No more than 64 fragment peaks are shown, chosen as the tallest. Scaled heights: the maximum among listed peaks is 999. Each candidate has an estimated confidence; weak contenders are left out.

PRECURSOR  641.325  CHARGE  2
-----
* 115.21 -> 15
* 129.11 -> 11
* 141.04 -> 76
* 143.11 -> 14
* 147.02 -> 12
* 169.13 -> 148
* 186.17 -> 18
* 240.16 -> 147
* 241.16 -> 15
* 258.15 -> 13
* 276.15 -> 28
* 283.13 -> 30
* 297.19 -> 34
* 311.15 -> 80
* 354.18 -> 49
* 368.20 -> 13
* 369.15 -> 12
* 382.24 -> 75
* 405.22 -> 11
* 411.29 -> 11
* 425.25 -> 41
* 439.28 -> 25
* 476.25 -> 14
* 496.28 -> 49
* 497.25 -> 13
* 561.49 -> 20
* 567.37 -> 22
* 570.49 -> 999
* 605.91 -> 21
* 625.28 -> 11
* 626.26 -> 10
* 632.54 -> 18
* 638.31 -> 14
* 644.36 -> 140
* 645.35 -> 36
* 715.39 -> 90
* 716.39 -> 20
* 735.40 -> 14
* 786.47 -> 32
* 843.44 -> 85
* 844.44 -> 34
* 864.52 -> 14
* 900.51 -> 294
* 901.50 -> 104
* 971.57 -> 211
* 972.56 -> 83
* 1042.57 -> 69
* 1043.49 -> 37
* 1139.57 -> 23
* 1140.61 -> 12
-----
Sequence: AAPAAGGAAPAAEEK
Chance of being right: 99%
Runners-up: none
Formula: C54H88N16O20
From protein: Large ribosomal subunit protein bL12 (rplL, B8I5N1)
Measured neutral mass: 1280.635 Da
Termini: one end was not made by the enzyme
Stretches of unproven order: E14-K15
Assigned peaks:
  143.11 b2
  240.16 b3
  276.15 y2
  283.13 a4
  311.15 b4
  354.18 a5
  382.24 b5
  405.22 y3
  439.28 b6
  476.25 y4
  496.28 b7
  497.25 b7 13C
  561.49 y13-H2O^2+
  567.37 b8
  570.49 y13^2+
  605.91 y14^2+
  638.31 b9
  644.36 y6
  645.35 y6 13C
  715.39 y7
  716.39 y7 13C
  735.40 b10
  786.47 y8
  843.44 y9
  844.44 y9 13C
  900.51 y10
  901.50 y10 13C
  971.57 y11
  972.56 y11 13C
  1042.57 y12
  1043.49 y12 13C
  1139.57 y13
  1140.61 y13 13C

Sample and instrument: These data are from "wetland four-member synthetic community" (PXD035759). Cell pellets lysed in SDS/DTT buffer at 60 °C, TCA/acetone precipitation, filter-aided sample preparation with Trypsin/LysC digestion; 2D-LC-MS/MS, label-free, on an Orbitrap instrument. Proteolytic enzyme: trypsin. The instrument in this experiment was LTQ Orbitrap Elite; ions were fragmented by HCD. Fragment m/z values are accurate only to about 0.5.